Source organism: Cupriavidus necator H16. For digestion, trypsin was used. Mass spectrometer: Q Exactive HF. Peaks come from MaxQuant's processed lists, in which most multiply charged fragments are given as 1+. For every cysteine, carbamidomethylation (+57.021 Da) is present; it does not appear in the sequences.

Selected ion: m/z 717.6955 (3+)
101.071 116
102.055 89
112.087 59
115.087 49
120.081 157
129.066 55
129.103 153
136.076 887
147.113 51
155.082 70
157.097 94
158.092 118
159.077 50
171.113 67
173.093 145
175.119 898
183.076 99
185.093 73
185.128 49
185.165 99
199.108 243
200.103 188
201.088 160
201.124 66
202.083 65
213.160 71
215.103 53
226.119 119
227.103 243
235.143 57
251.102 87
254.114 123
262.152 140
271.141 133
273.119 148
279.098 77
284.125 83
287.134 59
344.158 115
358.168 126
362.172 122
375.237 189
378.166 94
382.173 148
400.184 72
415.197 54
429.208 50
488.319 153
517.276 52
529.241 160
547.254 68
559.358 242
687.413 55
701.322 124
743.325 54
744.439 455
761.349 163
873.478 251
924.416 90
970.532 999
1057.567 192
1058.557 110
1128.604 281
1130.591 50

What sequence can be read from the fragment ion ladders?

The uncharged mass of the precursor at m/z 717.6955 (3+) is 2150.065 Da.

y series, reading in from the C-terminus, initial value water plus a proton (19.018):
y1 175.119: +156.101 = R
y2 262.152: +87.033 = S
y3 375.237: +113.085 = L/I
y4 488.319: +113.082 = L/I
y5 559.358: +71.039 = A
y6 687.413: +128.055 = Q
y7 744.439: +57.026 = G
y8 873.478: +129.039 = E
y9 970.532: +97.054 = P
y10 1057.567: +87.035 = S
y11 1128.604: +71.037 = A
Subtracting the last y ion from MH+: 1022.47 = a gap (residues unknown)

Stepping through the b ions from the N-terminus, beginning from a proton (1.007):
b2 201.088: +200.081 = a gap that fits A + E (order open)
b4 400.184: +199.096 = a gap that fits A + Q (order open)
b5 547.254: +147.070 = F
b7 761.349: +214.095 = a gap that fits D + V (order open)
b8 924.416: +163.067 = Y

From b 924.416, y 1128.604 and the neutral mass: 99.06 = V

Together the steps give <gap 200.081><gap 199.096>F<gap 214.095>YVASPEGQALLSR, with each open stretch written as its mass. Any L could be I.

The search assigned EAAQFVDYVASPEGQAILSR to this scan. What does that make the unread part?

EA weighs 200.080, for the gap of 200.081.
AQ weighs 199.096, for the gap of 199.096.
VD weighs 214.095, for the gap of 214.095.
Peptide mass: 2150.064 Da (calculated).

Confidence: 99%
Matched peaks:
175.119,y1 +R
262.152,y2 +S
375.237,y3 +L
488.319,y4 +I
559.358,y5 +A
687.413,y6 +Q
744.439,y7 +G
873.478,y8 +E
970.532,y9 +P
1057.567,y10 +S
1128.604,y11 +A
201.088,b2 +EA
400.184,b4 +AQ
547.254,b5 +F
761.349,b7 +VD
924.416,b8 +Y
158.092,y1-NH3
183.076,b2-H2O
254.114,b3-H2O
382.173,b4-H2O
529.241,b5-H2O
102.055,a1
173.093,a2
157.097,internal SP-CO
159.077,internal AS
171.113,internal VA
185.093,internal SP
185.128,internal AI
199.108,internal PE-CO
200.103,internal AQ
201.124,internal LS
215.103,internal VD
227.103,internal PE
251.102,internal DY-CO
271.141,internal AAQ
279.098,internal DY
284.125,internal PEG
362.172,internal FVD
378.166,internal VDY
101.071,Imm-Q
112.087,Imm-R-NH3
120.081,Imm-F
136.076,Imm-Y